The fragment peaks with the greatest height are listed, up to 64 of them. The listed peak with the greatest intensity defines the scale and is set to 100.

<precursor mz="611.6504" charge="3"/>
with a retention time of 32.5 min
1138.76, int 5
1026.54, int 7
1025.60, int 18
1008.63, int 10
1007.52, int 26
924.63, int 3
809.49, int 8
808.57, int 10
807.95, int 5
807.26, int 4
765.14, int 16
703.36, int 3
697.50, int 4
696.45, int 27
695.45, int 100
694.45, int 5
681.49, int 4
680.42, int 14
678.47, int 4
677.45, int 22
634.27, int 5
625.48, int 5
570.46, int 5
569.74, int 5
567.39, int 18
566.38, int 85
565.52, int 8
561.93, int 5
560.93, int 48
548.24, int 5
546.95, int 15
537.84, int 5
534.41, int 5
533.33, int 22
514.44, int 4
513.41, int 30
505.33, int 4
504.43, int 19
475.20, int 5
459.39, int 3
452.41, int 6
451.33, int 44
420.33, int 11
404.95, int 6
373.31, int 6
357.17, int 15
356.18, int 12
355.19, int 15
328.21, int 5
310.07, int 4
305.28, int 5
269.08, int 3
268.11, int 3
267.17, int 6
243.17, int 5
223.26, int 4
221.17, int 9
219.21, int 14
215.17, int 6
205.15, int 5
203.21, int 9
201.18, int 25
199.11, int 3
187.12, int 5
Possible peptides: {"(itraq8)-DIM(ox)EDTIEDK(itraq8)": "very high"}
Mods: an iTRAQ 8-plex tag on the N-terminus, oxidation on M3 and an iTRAQ 8-plex tag on K10
Monoisotopic mass: 1831.9335 Da
Precursor mass error: -2.2 ppm
Matched intensity: 61%
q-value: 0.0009
Measured neutral mass: 1831.929 Da
Order taken from the database: E4-D5
Labelled peaks:
1138.76, int 5 "b7"
1026.54, int 7 "b6 13C"
1025.60, int 18 "b6"
1008.63, int 10 "none"
1007.52, int 26 "b6-H2O or y6-NH3"
924.63, int 3 "b5"
809.49, int 8 "none"
808.57, int 10 "y4"
807.95, int 5 "none"
807.26, int 4 "none"
765.14, int 16 "none"
703.36, int 3 "none"
697.50, int 4 "none"
696.45, int 27 "y3 13C"
695.45, int 100 "y3"
694.45, int 5 "none"
681.49, int 4 "b3 13C"
680.42, int 14 "b3"
678.47, int 4 "none"
677.45, int 22 "y3-H2O"
634.27, int 5 "none"
625.48, int 5 "b8-H2O(2+)"
570.46, int 5 "none"
569.74, int 5 "none"
567.39, int 18 "y2 13C"
566.38, int 85 "y2"
565.52, int 8 "none"
561.93, int 5 "none"
560.93, int 48 "b7-H2O(2+)"
548.24, int 5 "none"
546.95, int 15 "none"
537.84, int 5 "none"
534.41, int 5 "b2 13C"
533.33, int 22 "b2"
514.44, int 4 "none"
513.41, int 30 "none"
505.33, int 4 "none"
504.43, int 19 "b6-H2O(2+) or y6-NH3(2+)"
475.20, int 5 "none"
459.39, int 3 "none"
452.41, int 6 "y1 13C"
451.33, int 44 "y1"
420.33, int 11 "b1"
404.95, int 6 "none"
373.31, int 6 "none"
357.17, int 15 "none"
356.18, int 12 "none"
355.19, int 15 "none"
328.21, int 5 "none"
310.07, int 4 "none"
305.28, int 5 "none"
269.08, int 3 "none"
268.11, int 3 "none"
267.17, int 6 "none"
243.17, int 5 "none"
223.26, int 4 "none"
221.17, int 9 "none"
219.21, int 14 "none"
215.17, int 6 "none"
205.15, int 5 "none"
203.21, int 9 "none"
201.18, int 25 "none"
199.11, int 3 "none"
187.12, int 5 "none"

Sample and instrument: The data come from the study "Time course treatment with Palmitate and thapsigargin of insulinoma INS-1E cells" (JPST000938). Sample: Rattus rattus. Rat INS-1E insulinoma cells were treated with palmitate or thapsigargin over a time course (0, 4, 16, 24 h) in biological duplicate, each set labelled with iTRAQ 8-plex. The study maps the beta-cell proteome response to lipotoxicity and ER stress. Protease: trypsin. The instrument was LTQ Orbitrap Velos, and the fragmentation method was CID. MS2 resolution: low (0.5 m/z tolerance).